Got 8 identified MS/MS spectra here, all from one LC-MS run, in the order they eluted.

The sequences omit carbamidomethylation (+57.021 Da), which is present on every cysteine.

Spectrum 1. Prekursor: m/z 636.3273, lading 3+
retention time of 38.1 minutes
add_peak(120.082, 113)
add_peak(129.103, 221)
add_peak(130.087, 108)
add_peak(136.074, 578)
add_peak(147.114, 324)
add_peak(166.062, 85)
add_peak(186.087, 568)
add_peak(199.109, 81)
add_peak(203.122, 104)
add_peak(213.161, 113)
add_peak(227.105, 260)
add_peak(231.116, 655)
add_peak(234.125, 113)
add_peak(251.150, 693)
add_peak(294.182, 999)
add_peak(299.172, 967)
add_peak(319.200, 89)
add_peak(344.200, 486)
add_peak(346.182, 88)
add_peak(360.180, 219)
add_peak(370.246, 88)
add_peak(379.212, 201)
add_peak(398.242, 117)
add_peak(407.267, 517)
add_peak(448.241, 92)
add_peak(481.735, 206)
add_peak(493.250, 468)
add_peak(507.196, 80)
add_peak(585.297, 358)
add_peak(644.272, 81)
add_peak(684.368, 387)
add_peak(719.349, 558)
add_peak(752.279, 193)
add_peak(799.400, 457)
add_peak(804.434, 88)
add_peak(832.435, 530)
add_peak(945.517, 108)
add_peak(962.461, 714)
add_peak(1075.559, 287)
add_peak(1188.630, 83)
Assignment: LHQNPELLYDVHETAK
Confidence in the match: secure
Alternatives: none found
Bonds covered: 12 of 15
Species: Brucella abortus
Ions assigned: 129.103 -> y1-18 | 130.087 -> y1-17 | 136.074 -> Imm-Y | 147.114 -> y1 | 199.109 -> internal PE-28 | 227.105 -> internal PE | 251.150 -> b2 | 319.200 -> y3 | 360.180 -> b6^2 | 379.212 -> b3 | 448.241 -> y4 | 481.735 -> y8^2 | 493.250 -> b4 | 585.297 -> y5 | 684.368 -> y6 | 719.349 -> b6 | 799.400 -> y7 | 804.434 -> a7 | 832.435 -> b7 | 945.517 -> b8 | 962.461 -> y8 | 1075.559 -> y9 | 1188.630 -> y10

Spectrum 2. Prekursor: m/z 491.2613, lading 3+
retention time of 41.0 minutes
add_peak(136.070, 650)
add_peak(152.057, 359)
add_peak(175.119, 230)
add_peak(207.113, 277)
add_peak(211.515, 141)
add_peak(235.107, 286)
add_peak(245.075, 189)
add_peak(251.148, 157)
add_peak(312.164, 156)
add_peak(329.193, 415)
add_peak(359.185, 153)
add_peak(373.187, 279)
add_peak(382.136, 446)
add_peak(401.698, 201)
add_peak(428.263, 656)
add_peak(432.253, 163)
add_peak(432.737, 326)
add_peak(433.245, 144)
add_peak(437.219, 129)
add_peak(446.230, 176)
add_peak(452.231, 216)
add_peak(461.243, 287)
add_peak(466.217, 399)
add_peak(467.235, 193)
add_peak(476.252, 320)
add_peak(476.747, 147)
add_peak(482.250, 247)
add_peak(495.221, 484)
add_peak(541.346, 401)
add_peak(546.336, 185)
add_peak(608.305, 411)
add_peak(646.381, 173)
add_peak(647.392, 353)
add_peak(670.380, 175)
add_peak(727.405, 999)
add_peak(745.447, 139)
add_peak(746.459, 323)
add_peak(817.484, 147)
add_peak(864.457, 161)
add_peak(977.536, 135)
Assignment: [+42.0106]-SDHILHGEIVGPR
Confidence in the match: secure
Alternatives: none found
Bonds covered: 10 of 12
Species: Brucella abortus
Ions assigned: 175.119 -> y1 | 245.075 -> b2 | 251.148 -> internal HI | 312.164 -> y3-17 | 329.193 -> y3 | 373.187 -> b6^2 | 382.136 -> b3 | 401.698 -> b7^2 | 428.263 -> y4 | 432.737 -> y8^2 | 466.217 -> b8^2 | 495.221 -> b4 | 541.346 -> y5 | 608.305 -> b5 | 670.380 -> y6 | 727.405 -> y7 | 864.457 -> y8

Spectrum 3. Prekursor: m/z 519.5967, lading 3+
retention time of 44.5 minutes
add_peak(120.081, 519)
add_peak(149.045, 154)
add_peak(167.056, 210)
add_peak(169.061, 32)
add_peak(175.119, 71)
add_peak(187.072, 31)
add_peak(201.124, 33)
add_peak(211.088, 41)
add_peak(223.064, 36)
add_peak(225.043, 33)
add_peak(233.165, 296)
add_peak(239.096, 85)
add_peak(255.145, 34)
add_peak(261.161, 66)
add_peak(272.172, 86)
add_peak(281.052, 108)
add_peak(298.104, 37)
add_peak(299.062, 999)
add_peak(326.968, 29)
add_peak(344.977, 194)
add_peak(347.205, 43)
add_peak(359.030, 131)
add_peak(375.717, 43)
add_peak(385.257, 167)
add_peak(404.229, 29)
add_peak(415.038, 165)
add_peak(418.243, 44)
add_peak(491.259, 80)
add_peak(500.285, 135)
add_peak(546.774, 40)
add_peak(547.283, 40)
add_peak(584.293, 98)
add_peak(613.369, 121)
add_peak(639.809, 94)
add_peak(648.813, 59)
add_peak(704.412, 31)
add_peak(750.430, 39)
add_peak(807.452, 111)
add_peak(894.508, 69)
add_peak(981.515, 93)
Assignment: FLEGESSGHIDLPR
Confidence in the match: secure
Alternatives: none found
Bonds covered: 10 of 13
Species: Brucella abortus
Ions assigned: 120.081 -> Imm-F | 169.061 -> internal EG-18 | 175.119 -> y1 | 187.072 -> internal EG | 233.165 -> a2 | 255.145 -> y2-17 | 261.161 -> b2 | 272.172 -> y2 | 375.717 -> y6^2 | 385.257 -> y3 | 404.229 -> y7^2 | 491.259 -> y9^2 | 500.285 -> y4 | 546.774 -> y10-18^2 | 584.293 -> y11^2 | 613.369 -> y5 | 639.809 -> y12-18^2 | 648.813 -> y12^2 | 750.430 -> y6 | 807.452 -> y7 | 981.515 -> y9

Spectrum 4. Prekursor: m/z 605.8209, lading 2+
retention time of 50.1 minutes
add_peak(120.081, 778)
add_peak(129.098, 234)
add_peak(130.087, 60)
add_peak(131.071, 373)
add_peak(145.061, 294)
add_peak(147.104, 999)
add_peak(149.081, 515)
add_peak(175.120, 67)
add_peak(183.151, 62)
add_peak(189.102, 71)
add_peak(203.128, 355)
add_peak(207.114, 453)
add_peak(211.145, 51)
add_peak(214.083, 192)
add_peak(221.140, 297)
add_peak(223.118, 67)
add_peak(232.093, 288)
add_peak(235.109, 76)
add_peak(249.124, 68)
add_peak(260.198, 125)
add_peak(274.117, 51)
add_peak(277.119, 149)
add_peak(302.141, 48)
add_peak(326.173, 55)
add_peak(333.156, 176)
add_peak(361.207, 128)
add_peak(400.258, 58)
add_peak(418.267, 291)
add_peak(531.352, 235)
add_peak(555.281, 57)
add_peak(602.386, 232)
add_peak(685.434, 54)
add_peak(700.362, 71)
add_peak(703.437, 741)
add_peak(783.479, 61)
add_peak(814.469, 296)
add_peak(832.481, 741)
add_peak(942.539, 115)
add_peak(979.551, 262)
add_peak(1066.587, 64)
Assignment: SGSFETALGTIK
Confidence in the match: secure
Alternatives: none found
Bonds covered: 8 of 11
Species: Brucella abortus
Ions assigned: 120.081 -> Imm-F | 130.087 -> y1-17 | 145.061 -> b2 | 207.114 -> internal SF-28 | 214.083 -> b3-18 | 232.093 -> b3 | 235.109 -> internal SF | 249.124 -> internal FE-28 | 260.198 -> y2 | 277.119 -> internal FE | 400.258 -> y4-18 | 418.267 -> y4 | 531.352 -> y5 | 602.386 -> y6 | 685.434 -> y7-18 | 703.437 -> y7 | 814.469 -> y8-18 | 832.481 -> y8 | 979.551 -> y9 | 1066.587 -> y10

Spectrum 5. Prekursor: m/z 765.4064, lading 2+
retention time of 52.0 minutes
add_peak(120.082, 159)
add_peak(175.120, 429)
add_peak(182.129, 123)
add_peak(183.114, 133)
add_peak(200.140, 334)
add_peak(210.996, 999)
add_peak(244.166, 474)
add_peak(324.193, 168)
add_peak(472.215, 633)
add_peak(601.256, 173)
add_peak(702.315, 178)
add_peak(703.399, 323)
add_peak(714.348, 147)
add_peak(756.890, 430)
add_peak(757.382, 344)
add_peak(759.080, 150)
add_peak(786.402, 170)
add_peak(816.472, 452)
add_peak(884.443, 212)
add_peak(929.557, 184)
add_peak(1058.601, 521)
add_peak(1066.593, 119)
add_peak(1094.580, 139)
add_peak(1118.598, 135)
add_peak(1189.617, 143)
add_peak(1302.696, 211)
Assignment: AREDEIIGPIFNR
Confidence in the match: secure
Alternatives: none found
Bonds covered: 7 of 12
Species: Brucella abortus
Ions assigned: 120.082 -> Imm-F | 175.120 -> y1 | 472.215 -> b4 | 601.256 -> b5 | 703.399 -> y6 | 714.348 -> b6 | 756.890 -> p-17^2 | 816.472 -> y7 | 884.443 -> b8 | 929.557 -> y8 | 1058.601 -> y9 | 1066.593 -> a10 | 1094.580 -> b10

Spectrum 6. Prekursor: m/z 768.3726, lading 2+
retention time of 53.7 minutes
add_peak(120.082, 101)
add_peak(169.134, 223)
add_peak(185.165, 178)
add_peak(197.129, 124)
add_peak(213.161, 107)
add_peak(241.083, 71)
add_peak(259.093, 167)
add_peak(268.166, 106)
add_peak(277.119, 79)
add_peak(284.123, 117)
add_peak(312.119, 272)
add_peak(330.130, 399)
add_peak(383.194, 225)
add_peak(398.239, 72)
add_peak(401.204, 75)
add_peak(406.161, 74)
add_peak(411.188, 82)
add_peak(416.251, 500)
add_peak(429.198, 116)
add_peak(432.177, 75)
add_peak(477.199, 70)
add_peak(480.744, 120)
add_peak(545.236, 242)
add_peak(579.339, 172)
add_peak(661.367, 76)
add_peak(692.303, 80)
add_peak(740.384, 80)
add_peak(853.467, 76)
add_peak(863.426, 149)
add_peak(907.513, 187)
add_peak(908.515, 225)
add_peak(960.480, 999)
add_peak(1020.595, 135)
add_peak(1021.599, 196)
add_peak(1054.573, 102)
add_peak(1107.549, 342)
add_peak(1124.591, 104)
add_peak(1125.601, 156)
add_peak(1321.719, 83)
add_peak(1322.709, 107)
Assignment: EEAVFPGGAFDPTAK
Confidence in the match: probable
Alternatives: none found
Bonds covered: 6 of 14
Species: Brucella abortus
Ions assigned: 120.082 -> Imm-F | 241.083 -> b2-18 | 259.093 -> b2 | 312.119 -> b3-18 | 330.130 -> b3 | 398.239 -> y4-18 | 401.204 -> a4 | 411.188 -> b4-18 | 416.251 -> y4 | 429.198 -> b4 | 480.744 -> y10^2 | 545.236 -> internal PGGAFD | 863.426 -> y9 | 960.480 -> y10 | 1107.549 -> y11
Another precursor seems to contribute: LVDSVIGTGIPHLGR [z=2] - 213.161 -> b2 | 579.339 -> y5 | 907.513 -> y9 | 1020.595 -> y10 | 1321.719 -> y13

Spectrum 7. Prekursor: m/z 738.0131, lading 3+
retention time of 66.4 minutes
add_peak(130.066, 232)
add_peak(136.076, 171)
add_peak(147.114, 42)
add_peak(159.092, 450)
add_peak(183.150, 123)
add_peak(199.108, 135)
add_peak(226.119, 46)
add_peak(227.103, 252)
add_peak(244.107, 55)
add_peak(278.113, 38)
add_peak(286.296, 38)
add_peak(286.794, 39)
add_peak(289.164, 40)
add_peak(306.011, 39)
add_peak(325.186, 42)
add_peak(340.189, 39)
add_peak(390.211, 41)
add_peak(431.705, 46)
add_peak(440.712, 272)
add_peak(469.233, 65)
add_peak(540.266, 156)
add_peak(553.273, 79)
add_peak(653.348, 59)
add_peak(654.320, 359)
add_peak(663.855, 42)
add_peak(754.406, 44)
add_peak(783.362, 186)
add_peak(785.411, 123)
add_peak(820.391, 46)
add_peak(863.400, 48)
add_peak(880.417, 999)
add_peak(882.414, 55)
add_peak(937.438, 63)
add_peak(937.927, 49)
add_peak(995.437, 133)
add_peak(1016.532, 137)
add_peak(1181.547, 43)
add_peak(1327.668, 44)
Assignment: APELELTYNWDPETYTGGR
Confidence in the match: secure
Alternatives: none found
Bonds covered: 10 of 18
Species: Brucella abortus
Ions assigned: 136.076 -> Imm-Y | 159.092 -> Imm-W | 199.108 -> internal PE-28 | 227.103 -> internal PE | 278.113 -> internal YN | 289.164 -> y3 | 340.189 -> internal PEL | 390.211 -> y4 | 431.705 -> y8-18^2 | 440.712 -> y8^2 | 469.233 -> internal PELE | 540.266 -> b5 | 553.273 -> y5 | 653.348 -> b6 | 654.320 -> y6 | 754.406 -> b7 | 783.362 -> y7 | 863.400 -> y8-17 | 880.417 -> y8 | 995.437 -> y9

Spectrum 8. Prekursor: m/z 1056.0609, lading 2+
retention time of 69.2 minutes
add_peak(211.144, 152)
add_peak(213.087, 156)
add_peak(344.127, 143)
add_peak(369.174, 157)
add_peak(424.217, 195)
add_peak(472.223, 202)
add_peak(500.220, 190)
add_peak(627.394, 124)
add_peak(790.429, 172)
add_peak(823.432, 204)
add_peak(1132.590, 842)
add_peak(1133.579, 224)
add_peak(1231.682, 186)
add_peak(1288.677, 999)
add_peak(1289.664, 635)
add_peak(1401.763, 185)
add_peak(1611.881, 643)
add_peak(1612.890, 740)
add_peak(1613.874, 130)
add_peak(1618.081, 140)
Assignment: VGPDMPLIGVGGIDSAETALAK
Confidence in the match: probable
Alternatives: none found
Bonds covered: 6 of 21
Species: Brucella abortus
Ions assigned: 211.144 -> internal PL | 213.087 -> internal PD | 344.127 -> internal PDM | 369.174 -> b4 | 472.223 -> a5 | 500.220 -> b5 | 790.429 -> y8 | 823.432 -> b8 | 1132.590 -> y12 | 1288.677 -> y14 | 1401.763 -> y15 | 1611.881 -> y17 | 1612.890 -> y17 M+1

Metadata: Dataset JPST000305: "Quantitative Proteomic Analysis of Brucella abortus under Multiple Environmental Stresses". Sample organism: Brucella abortus. Experimental condition: strain: 104-M; material: cells. Peptides were generated by digestion with trypsin. Instrument = Q Exactive.